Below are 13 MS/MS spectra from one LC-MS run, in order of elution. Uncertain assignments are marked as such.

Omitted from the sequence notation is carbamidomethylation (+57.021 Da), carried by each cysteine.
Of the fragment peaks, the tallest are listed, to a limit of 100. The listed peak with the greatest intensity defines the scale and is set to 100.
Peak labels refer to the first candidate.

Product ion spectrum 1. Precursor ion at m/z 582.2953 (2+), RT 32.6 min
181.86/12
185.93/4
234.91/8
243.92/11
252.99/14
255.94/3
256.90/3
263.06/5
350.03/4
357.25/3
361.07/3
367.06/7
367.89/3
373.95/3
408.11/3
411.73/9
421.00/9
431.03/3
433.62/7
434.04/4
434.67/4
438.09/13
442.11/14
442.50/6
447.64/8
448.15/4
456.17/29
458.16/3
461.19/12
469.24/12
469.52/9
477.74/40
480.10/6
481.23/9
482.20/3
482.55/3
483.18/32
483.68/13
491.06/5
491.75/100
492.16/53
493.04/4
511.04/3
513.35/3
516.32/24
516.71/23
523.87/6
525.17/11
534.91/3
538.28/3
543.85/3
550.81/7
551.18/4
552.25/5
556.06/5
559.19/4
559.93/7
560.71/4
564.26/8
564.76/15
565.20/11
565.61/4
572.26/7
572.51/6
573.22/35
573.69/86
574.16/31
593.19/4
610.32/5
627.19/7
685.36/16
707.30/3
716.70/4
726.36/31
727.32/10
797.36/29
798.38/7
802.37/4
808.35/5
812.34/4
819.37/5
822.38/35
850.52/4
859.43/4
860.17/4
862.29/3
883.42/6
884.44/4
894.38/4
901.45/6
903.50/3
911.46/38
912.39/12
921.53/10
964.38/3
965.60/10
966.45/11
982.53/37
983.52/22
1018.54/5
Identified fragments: 252.99: y2, 263.06: b2, 350.03: y3-NH3, 367.06: y3, 438.09: y4, 456.17: b8²⁺, 481.23: b4-H2O, 491.75: b9²⁺, 573.69: precursor-H2O²⁺, 610.32: b5-NH3, 627.19: b5, 726.36: b6, 727.32: b6+i, 797.36: b7, 798.38: b7+i, 802.37: y7, 894.38: b8-NH3, 901.45: y8, 911.46: b8, 912.39: b8+i, 964.38: b9-H2O, 982.53: b9, 983.52: b9+i
Proposed sequence: YVVHQVANAY (prob. 99%)
Chemical formula: C54H78N14O15 | Error: -0.9 ppm | Cleavages seen: 7 of 9 | Peptide ends: one end was not made by the enzyme

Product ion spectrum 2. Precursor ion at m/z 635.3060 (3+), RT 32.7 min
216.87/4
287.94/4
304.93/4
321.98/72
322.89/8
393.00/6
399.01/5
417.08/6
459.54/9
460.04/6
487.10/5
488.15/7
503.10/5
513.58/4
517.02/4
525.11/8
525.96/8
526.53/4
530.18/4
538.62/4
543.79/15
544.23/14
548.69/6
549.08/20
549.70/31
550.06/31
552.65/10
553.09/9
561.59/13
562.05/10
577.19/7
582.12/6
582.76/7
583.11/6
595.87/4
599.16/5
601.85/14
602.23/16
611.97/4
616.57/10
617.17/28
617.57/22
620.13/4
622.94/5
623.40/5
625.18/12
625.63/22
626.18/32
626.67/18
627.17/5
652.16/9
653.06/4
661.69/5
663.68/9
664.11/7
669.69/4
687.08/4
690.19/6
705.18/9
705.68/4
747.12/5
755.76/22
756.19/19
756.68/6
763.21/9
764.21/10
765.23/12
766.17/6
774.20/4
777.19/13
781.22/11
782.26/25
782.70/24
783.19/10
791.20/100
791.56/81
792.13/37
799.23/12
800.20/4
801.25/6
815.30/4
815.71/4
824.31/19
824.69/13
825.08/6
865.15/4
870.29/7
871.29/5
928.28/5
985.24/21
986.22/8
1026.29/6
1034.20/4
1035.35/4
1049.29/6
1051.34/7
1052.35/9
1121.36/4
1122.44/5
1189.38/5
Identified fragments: 321.98: y2, 543.79: b11-H2O²⁺, 550.06: y14³⁺, 552.65: b11²⁺ or y9-H2O²⁺, 561.59: y9²⁺, 602.23: y16³⁺ or y10-H2O²⁺, 617.57: b12-H2O²⁺, 626.18: b12²⁺, 652.16: y5, 653.06: y5+i, 705.18: y12²⁺, 755.76: y13²⁺, 781.22: b8 or y6-H2O, 782.26: y6-NH3 or b15-H2O²⁺, 791.20: b15²⁺, 799.23: y6, 800.20: y6+i, 824.31: y14²⁺, 928.28: y7, 985.24: y8, 986.22: y8+i, 1122.44: y9
Proposed sequence: VGVHTSTVHGEFSQDFR isolated at M+1 (prob. 99%)
Chemical formula: C83H123N25O27 | Cleavages seen: 9 of 16

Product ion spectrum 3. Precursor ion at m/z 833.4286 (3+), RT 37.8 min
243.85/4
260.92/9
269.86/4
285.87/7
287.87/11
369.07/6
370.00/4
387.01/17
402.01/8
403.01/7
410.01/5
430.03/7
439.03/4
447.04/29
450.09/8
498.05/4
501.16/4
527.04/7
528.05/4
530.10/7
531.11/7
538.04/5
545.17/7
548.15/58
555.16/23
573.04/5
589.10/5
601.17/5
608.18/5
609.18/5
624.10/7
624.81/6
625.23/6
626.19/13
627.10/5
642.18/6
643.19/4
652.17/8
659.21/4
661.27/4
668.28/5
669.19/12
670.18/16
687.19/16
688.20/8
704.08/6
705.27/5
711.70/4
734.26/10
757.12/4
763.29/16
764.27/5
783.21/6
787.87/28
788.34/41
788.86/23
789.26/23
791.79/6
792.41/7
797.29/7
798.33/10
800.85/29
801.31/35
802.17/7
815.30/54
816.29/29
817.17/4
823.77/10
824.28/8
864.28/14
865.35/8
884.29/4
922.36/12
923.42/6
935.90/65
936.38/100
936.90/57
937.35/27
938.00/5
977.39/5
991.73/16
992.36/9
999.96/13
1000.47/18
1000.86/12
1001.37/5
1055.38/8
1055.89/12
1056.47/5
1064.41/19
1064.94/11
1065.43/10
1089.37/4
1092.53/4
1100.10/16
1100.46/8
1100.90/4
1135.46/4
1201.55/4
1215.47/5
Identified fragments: 626.19: b7, 627.10: b7+i, 668.28: y6, 788.34: y14²⁺, 797.29: y7, 800.85: b16²⁺, 922.36: b10, 923.42: b10+i, 936.38: y17²⁺, 1000.47: y18²⁺, 1064.41: y19²⁺, 1092.53: y10, 1100.10: y20²⁺
Proposed sequence: GGLAAQQPAQPTQ(+0.98)RPPTEPLPADR isolated at M+1 (prob. 35%); or GGLAAQQPAQ(+0.98)PTQRPPTEPLPADR isolated at M+1 (prob. 10%); or something else (prob. 55%)

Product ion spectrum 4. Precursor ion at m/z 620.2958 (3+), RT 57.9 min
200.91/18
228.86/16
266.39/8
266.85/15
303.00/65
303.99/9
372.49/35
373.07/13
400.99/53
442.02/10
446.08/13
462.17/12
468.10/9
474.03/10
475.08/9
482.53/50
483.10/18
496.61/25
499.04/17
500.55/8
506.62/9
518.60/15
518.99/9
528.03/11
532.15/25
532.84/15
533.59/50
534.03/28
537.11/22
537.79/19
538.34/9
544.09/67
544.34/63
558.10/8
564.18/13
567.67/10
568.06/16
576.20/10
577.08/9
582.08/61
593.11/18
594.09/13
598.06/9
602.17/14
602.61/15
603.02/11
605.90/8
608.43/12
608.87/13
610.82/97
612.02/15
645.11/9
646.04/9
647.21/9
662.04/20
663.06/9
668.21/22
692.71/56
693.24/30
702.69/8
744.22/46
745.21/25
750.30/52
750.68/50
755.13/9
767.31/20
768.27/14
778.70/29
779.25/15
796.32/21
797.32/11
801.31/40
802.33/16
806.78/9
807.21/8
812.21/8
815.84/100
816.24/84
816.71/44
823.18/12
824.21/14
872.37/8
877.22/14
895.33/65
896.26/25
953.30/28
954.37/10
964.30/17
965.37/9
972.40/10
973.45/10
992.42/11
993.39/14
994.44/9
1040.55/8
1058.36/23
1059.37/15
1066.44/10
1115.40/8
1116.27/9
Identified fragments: 266.39: y4²⁺, 303.00: y2, 482.53: y8²⁺, 532.15: y4, 544.34: y14³⁺, 558.10: b10²⁺, 567.67: y10²⁺, 582.08: y15³⁺, 647.21: y5, 692.71: y12²⁺, 744.22: y6, 745.21: y6+i, 750.30: y13²⁺, 778.70: b14²⁺, 796.32: b7, 797.32: b7+i, 801.31: y7, 802.33: y7+i, 815.84: y14²⁺, 872.37: y15²⁺, 895.33: b8, 896.26: b8+i, 964.30: y8, 965.37: y8+i, 1040.55: b9-H2O, 1058.36: b9, 1059.37: b9+i, 1115.40: b10
Proposed sequence: N(+0.98)LMDHIAVYGPDNDKR (prob. 98%)
Chemical formula: C79H123N23O27S | Error: -1.3 ppm | Cleavages seen: 12 of 15

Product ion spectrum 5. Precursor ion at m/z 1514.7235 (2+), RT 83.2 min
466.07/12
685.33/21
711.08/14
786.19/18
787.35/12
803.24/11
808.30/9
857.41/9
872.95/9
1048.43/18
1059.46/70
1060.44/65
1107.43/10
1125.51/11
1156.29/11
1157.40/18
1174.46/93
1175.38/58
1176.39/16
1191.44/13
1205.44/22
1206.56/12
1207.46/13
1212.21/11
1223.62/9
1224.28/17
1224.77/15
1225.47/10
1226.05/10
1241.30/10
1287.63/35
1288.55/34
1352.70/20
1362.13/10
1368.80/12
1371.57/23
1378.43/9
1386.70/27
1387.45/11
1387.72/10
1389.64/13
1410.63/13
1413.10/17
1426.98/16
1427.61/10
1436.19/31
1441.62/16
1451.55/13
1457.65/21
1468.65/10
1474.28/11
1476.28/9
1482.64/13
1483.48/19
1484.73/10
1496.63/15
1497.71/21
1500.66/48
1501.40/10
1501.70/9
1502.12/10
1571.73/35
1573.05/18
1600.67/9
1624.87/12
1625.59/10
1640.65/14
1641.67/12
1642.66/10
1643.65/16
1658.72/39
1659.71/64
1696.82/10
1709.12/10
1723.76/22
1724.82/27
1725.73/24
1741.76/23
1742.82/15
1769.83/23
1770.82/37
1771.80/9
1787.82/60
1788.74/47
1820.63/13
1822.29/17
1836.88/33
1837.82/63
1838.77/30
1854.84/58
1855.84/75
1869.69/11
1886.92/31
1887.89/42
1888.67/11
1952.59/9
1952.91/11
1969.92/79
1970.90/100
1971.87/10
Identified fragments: 685.33: y7, 1059.46: y11, 1125.51: b10-NH3, 1174.46: y12, 1175.38: y12+i, 1223.62: b11-H2O, 1287.63: y13, 1288.55: y13+i, 1386.70: y14, 1457.65: b13, 1500.66: y15, 1571.73: y16, 1625.59: b15-NH3, 1658.72: y17, 1723.76: b16-H2O, 1724.82: b16-NH3, 1725.73: b16-NH3+i, 1741.76: b16, 1742.82: b16+i, 1769.83: y18-H2O, 1770.82: y18-NH3, 1771.80: y18-NH3+i, 1787.82: y18, 1788.74: y18+i, 1836.88: b17-H2O, 1837.82: b17-NH3, 1838.77: b17-NH3+i, 1854.84: b17, 1855.84: b17+i, 1886.92: y19, 1887.89: y19+i, 1952.91: b18-NH3, 1969.92: b18, 1970.90: b18+i
Proposed sequence: GTPNLENETWVESANVIN(+0.98)GTDTPAVAAEK (prob. 90%)
Chemical formula: C129H202N34O50 | Error: +0.5 ppm | Cleavages seen: 10 of 28

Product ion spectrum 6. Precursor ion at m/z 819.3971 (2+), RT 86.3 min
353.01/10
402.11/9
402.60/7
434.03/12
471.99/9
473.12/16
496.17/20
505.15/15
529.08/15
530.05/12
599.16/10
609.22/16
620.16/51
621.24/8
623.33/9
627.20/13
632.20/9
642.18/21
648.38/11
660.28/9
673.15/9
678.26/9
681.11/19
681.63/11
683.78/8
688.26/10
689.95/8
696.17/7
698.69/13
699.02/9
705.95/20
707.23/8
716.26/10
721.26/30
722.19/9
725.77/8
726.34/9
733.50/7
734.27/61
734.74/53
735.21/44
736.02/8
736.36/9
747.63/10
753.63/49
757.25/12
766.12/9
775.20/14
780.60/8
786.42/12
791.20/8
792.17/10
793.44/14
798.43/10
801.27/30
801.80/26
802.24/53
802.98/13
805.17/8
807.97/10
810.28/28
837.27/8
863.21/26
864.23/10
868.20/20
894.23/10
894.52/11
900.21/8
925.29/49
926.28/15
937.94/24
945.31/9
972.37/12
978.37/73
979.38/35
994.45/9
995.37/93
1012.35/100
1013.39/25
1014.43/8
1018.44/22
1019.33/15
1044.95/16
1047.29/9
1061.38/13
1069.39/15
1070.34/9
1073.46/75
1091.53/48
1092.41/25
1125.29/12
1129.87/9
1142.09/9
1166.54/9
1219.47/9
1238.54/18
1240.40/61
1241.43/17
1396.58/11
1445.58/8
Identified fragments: 402.11: y3, 473.12: y4, 529.08: b6-H2O, 620.16: y5, 621.24: y5+i, 642.18: b7-H2O, 648.38: y11²⁺, 660.28: b7, 705.95: y12²⁺, 734.27: y13²⁺, 757.25: b8-H2O, 775.20: b8, 810.28: precursor-H2O²⁺, 863.21: y7, 864.23: y7+i, 978.37: y8, 979.38: y8+i, 1018.44: b10, 1019.33: b10+i, 1091.53: y9, 1092.41: y9+i, 1219.47: b12-NH3, 1238.54: y10, 1445.58: b14-H2O
Proposed sequence: GLGN(+0.98)GFLDQDFAQVR (prob. 98%)
Chemical formula: C72H108N20O24 | Error: -3.0 ppm | Cleavages seen: 10 of 14

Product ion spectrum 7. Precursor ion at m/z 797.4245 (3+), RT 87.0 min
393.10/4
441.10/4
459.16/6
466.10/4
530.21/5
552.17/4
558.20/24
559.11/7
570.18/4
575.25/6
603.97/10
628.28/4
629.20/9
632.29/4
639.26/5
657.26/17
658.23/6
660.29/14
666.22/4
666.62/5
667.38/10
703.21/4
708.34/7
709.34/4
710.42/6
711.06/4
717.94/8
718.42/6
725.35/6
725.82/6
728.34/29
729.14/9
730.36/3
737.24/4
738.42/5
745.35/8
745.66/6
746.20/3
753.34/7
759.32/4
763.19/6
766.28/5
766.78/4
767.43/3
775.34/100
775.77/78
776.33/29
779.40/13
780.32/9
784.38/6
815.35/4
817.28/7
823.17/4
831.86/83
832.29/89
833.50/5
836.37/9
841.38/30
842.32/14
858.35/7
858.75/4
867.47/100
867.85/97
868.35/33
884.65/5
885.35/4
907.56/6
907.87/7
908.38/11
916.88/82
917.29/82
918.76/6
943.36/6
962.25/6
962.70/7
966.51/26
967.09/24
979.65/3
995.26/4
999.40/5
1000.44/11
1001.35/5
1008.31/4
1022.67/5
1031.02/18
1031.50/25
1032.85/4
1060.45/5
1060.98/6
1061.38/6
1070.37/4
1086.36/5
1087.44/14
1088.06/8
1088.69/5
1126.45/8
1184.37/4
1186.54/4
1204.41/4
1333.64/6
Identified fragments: 459.16: b4, 558.20: b5, 559.11: b5+i, 603.97: y11²⁺, 629.20: a6, 657.26: b6, 658.23: b6+i, 660.29: y12²⁺, 728.34: b7, 729.14: b7+i, 775.34: y14²⁺, 832.29: y15²⁺, 841.38: b8, 842.32: b8+i, 867.47: y16²⁺, 908.38: y17-NH3²⁺ or y17-H2O²⁺, 917.29: y17²⁺, 966.51: y18²⁺, 1031.50: y19²⁺, 1087.44: y20²⁺
Proposed sequence: TDIEVVAIN(+0.98)DLGPVETNAHLLR (prob. 95%)
Chemical formula: C104H172N28O36 | Error: +1.2 ppm | Cleavages seen: 9 of 21

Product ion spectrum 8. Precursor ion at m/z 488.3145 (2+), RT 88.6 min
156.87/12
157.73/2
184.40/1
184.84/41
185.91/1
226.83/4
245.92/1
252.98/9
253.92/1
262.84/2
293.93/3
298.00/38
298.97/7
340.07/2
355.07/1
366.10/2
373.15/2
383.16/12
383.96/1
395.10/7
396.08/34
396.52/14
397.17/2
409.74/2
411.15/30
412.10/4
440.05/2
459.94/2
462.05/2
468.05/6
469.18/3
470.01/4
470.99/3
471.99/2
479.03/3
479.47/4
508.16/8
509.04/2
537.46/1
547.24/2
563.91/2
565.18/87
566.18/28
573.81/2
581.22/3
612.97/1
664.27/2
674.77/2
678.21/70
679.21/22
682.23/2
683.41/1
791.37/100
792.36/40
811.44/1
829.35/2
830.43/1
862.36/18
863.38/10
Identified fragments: 156.87: a2, 184.84: b2, 293.93: y2, 298.00: b3, 383.16: a4, 395.10: y3, 396.08: y7²⁺, 411.15: b4, 412.10: b4+i, 468.05: b5, 508.16: y4, 509.04: y4+i, 565.18: y5, 566.18: y5+i, 581.22: b6, 678.21: y6, 679.21: y6+i, 682.23: b7, 683.41: b7+i, 791.37: y7, 792.36: y7+i, 862.36: y8, 863.38: y8+i
Proposed sequence: IAILGLTFK (prob. 99%)
Chemical formula: C48H82N10O11 | Error: -2.1 ppm | Cleavages seen: 7 of 8

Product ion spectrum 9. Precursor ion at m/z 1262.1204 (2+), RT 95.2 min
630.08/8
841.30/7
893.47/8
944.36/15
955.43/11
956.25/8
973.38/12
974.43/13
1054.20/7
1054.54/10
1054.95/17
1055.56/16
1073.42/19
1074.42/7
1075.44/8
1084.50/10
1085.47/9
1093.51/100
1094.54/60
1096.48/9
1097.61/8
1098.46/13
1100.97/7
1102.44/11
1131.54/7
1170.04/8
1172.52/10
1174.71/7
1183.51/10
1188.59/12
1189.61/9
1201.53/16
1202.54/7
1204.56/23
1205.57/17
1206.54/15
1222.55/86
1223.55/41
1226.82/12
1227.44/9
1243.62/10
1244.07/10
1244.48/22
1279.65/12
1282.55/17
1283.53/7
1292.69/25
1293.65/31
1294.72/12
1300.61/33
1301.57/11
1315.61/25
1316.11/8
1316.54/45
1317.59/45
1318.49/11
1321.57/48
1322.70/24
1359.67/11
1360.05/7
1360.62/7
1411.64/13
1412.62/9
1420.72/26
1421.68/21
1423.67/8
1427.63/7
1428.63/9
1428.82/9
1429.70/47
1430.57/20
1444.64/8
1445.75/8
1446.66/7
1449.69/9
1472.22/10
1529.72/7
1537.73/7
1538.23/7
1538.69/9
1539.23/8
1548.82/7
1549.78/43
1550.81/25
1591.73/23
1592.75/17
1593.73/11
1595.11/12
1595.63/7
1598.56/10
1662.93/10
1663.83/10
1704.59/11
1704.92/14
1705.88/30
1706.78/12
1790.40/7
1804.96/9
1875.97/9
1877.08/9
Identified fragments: 955.43: b9-H2O, 956.25: b9-H2O+i, 973.38: b9, 1054.54: y20²⁺, 1084.50: b10-H2O, 1093.51: y11, 1094.54: y11+i, 1102.44: b10, 1183.51: b11-H2O, 1201.53: b11, 1202.54: b11+i, 1204.56: y12-H2O, 1222.55: y12, 1223.55: y12+i, 1282.55: b12-H2O, 1283.53: b12-H2O+i, 1300.61: b12, 1301.57: b12+i, 1321.57: y13, 1322.70: y13+i, 1411.64: b13-H2O, 1412.62: b13-H2O+i, 1420.72: y14, 1421.68: y14+i, 1429.70: b13, 1430.57: b13+i, 1549.78: y15, 1550.81: y15+i, 1662.93: y16, 1663.83: y16+i
Proposed sequence: ALTEGDCLIEVVEPAGSDTFAVTK isolated at M+1 (prob. 90%)
Chemical formula: C109H176N26O40S | Cleavages seen: 7 of 23

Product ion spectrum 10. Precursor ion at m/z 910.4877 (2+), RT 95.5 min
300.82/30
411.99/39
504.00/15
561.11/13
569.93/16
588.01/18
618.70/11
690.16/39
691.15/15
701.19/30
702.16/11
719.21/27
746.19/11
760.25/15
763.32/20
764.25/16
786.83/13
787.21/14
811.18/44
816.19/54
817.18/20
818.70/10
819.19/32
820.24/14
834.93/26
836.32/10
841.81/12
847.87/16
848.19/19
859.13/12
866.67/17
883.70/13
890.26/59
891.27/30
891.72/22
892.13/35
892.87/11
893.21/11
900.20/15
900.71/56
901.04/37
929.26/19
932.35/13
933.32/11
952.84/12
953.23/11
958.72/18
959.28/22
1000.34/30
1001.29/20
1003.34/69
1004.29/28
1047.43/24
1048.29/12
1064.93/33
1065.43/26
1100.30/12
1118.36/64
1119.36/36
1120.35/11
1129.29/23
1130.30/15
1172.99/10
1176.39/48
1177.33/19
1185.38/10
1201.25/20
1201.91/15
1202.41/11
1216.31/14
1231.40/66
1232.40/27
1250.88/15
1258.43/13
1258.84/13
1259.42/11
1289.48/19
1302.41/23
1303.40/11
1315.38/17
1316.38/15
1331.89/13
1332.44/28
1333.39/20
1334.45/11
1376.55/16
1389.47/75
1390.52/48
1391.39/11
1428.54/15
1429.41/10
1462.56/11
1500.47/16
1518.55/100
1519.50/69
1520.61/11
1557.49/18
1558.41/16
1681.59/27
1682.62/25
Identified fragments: 900.71: precursor-H2O²⁺, 932.35: y9, 1047.43: y10, 1048.29: y10+i, 1176.39: y11, 1177.33: y11+i, 1258.43: b12, 1376.55: y13
Proposed sequence: IDITSIEDNVSATSLIK isolated at M+1 (prob. 40%); or IEVTSIEDNVSATSLIK isolated at M+1 (prob. 30%); or something else (prob. 30%)
Another sequence also explains some of the peaks.

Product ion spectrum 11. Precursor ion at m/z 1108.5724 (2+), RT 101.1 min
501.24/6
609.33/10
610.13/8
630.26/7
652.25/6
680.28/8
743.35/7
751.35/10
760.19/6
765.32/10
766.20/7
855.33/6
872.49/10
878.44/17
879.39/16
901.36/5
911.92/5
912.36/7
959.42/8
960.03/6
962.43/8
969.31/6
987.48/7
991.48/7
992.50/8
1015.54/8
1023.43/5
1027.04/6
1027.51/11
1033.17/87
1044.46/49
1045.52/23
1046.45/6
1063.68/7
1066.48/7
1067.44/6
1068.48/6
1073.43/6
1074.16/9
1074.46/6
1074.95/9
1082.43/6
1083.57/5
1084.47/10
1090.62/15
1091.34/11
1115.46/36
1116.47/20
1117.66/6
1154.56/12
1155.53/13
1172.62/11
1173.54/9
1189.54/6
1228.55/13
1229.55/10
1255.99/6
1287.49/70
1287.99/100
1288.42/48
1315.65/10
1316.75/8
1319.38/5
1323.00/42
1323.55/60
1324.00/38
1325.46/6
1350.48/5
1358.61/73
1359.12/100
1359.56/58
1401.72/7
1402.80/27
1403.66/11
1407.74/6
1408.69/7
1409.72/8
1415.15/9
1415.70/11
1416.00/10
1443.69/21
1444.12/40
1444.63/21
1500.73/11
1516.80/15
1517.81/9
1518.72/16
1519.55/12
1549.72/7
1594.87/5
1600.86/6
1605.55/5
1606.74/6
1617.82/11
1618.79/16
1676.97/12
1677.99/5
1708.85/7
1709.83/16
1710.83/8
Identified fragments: 501.24: y4, 630.26: y5, 743.35: y6, 872.49: y7, 901.36: b8, 987.48: y8, 1027.51: y9-NH3, 1044.46: y9, 1045.52: y9+i, 1084.47: b10-NH3, 1115.46: y10, 1116.47: y10+i, 1154.56: b11-H2O, 1155.53: b11-NH3, 1172.62: b11, 1173.54: b11+i, 1228.55: y11, 1315.65: y12, 1316.75: y12+i, 1402.80: y13, 1403.66: y13+i, 1516.80: y14, 1517.81: y14+i, 1600.86: y15-NH3, 1617.82: y15
Proposed sequence: VAEWLTNSSLAGDELENIVR (prob. 90%)
Chemical formula: C96H154N26O34 | Error: +8.2 ppm | Cleavages seen: 12 of 19

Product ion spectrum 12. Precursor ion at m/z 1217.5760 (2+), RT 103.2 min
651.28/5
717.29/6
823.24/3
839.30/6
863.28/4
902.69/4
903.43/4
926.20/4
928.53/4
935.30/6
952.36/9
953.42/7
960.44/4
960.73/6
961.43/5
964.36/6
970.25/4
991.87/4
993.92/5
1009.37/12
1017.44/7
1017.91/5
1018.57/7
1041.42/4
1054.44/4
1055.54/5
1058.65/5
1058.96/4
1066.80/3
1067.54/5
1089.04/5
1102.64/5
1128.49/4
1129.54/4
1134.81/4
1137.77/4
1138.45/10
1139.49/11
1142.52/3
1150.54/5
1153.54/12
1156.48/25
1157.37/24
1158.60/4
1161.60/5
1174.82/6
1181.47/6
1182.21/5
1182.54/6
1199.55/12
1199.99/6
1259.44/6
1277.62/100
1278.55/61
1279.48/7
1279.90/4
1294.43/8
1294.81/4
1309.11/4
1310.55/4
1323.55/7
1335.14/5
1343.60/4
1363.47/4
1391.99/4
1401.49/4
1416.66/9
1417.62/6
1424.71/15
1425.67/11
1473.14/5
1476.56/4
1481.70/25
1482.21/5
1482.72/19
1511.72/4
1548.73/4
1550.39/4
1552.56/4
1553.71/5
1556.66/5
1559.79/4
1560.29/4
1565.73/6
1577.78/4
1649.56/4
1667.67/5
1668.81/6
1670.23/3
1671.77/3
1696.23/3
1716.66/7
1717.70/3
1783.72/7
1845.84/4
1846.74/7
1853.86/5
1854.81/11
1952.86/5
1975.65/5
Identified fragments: 651.28: b6, 717.29: y6, 863.28: b8-H2O, 903.43: y7, 952.36: b9, 960.44: y8, 1009.37: b10, 1017.44: y9, 1128.49: a11, 1138.45: b11-H2O, 1139.49: b11-NH3, 1156.48: b11, 1277.62: y11, 1278.55: y11+i, 1416.66: b13, 1417.62: b13+i, 1424.71: y12, 1425.67: y12+i, 1481.70: y13, 1667.67: y15, 1668.81: y15+i, 1716.66: b16, 1717.70: b16+i, 1845.84: b17, 1853.86: y17, 1952.86: y18
Proposed sequence: GFIYVADDAGFPYGGWEEQALK isolated at M+1 (prob. 99%)
Chemical formula: C115H157N25O34 | Cleavages seen: 12 of 21

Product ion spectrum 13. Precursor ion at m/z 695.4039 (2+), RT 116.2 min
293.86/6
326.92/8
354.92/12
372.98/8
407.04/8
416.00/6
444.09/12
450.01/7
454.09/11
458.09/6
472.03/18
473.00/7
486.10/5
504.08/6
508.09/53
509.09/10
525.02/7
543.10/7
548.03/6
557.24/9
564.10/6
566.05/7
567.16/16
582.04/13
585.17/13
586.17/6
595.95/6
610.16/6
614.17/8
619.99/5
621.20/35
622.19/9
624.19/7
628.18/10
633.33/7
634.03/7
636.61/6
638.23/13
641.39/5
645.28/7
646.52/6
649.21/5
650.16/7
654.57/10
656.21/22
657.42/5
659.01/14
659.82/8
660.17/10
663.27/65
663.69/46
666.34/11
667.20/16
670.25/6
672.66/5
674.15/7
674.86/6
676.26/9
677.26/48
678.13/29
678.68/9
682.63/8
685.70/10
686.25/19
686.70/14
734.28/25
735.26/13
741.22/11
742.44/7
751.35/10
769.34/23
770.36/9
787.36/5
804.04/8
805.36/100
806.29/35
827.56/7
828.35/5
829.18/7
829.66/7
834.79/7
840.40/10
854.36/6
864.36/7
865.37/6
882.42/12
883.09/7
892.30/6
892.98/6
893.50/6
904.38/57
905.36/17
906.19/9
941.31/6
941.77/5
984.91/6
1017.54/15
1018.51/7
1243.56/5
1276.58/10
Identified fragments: 293.86: y2, 372.98: b4, 407.04: y3, 458.09: a5, 486.10: b5, 508.09: y4, 509.09: y4+i, 557.24: a6, 567.16: b6-H2O, 585.17: b6, 586.17: b6+i, 621.20: y5, 622.19: y5+i, 628.18: a7, 638.23: b7-H2O, 656.21: b7, 686.25: precursor-H2O²⁺, 734.28: y6, 735.26: y6+i, 751.35: b8-H2O, 769.34: b8, 770.36: b8+i, 787.36: y7-H2O, 805.36: y7, 806.29: y7+i, 854.36: a9, 864.36: b9-H2O, 882.42: b9, 904.38: y8, 905.36: y8+i, 1017.54: y9, 1018.51: y9+i, 1243.56: b12, 1276.58: y12
Proposed sequence: IN(+0.98)GSLVALLTIM(+15.99)K (prob. 95%)
Chemical formula: C62H112N14O19S | Error: -1.2 ppm | Cleavages seen: 10 of 12

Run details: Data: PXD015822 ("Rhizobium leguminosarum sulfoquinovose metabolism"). Sample origin: Rhizobium cf. leguminosarum. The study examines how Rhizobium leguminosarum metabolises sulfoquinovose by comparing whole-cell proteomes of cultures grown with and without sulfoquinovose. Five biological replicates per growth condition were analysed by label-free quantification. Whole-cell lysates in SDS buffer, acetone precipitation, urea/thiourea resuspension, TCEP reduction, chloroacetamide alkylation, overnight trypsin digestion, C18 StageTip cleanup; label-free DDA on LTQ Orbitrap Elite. The sample: material: whole cell lysate; treatment: sulfoquinovose. Cleavage enzyme: trypsin. Acquisition details: instrument LTQ Orbitrap Elite, fragmentation CID. Fragment tolerance: 0.5 m/z.